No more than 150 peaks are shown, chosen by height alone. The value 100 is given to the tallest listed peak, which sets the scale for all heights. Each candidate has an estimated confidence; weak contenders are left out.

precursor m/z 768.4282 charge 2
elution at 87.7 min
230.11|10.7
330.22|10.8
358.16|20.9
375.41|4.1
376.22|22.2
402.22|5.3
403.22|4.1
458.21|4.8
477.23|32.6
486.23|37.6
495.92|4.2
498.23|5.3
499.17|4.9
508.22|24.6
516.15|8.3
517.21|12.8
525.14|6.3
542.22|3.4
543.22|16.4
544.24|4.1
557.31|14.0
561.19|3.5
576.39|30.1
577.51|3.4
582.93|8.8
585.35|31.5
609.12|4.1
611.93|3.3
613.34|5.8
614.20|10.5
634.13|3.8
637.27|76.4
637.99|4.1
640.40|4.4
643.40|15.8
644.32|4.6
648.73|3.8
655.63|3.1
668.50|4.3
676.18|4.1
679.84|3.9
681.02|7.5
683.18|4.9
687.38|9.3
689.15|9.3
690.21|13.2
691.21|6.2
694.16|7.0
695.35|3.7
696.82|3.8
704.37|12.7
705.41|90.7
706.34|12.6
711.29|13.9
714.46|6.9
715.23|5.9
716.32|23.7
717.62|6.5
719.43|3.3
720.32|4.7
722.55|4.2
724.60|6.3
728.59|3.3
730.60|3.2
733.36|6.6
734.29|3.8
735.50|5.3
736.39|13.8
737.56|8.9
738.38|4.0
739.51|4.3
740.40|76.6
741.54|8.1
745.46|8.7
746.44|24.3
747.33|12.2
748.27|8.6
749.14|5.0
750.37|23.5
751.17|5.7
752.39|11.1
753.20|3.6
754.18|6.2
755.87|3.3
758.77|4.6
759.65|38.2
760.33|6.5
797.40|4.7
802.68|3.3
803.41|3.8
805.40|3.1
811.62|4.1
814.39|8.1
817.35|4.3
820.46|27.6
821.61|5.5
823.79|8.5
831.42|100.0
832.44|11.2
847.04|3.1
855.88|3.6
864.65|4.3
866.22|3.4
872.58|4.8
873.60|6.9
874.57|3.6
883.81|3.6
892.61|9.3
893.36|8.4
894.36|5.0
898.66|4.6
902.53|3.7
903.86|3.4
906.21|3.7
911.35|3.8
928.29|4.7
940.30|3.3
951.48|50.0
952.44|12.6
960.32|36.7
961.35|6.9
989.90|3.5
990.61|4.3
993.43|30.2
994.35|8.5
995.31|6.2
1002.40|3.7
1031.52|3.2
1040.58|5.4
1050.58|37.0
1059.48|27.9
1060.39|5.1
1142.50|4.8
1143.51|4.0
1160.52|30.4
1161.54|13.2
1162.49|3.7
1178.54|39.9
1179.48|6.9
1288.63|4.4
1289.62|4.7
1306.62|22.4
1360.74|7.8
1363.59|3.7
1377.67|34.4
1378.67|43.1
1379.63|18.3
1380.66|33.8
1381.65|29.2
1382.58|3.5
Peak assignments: 330.22 a1 | 358.16 b1 | 376.22 y1 | 458.21 a2 | 477.23 y2 | 486.23 b2 | 557.31 a3 | 576.39 y3 | 577.51 y3+i | 585.35 b3 | 687.38 y4-18 | 705.41 y4 | 706.34 y4+i | 716.32 b4 | 759.65 precursor-18(2+) | 814.39 b5-17 | 820.46 y5 | 821.61 y5+i | 831.42 b5 | 832.44 b5+i | 951.48 y6 | 952.44 y6+i | 960.32 b6 | 961.35 b6+i | 1031.52 a7 | 1050.58 y7 | 1059.48 b7 | 1060.39 b7+i | 1142.50 b8-18 | 1160.52 b8 | 1178.54 y8 | 1179.48 y8+i
Interpretation: [TMT6plex]-QQVMDEVTK[TMT6plex] (almost certain, 99%)
Calculated monoisotopic mass: 1534.8431 Da | Precursor mass error: -0.8 ppm | Backbone bonds with an ion: 8 of 8 | Source protein: Mitochondrial calcium uniporter regulator 1 (Mcur1, Q9CXD6) | Position in protein: 239-247 | Taxon: Mus musculus | Measured neutral mass: 1534.842 Da

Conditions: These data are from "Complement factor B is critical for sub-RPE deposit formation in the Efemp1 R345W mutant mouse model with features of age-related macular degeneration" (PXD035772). The sample material stems from Mus musculus. Digest: trypsin. For these measurements the instrument was Orbitrap Fusion Lumos and fragmentation was done by CID. Fragment m/z values are accurate only to about 0.5.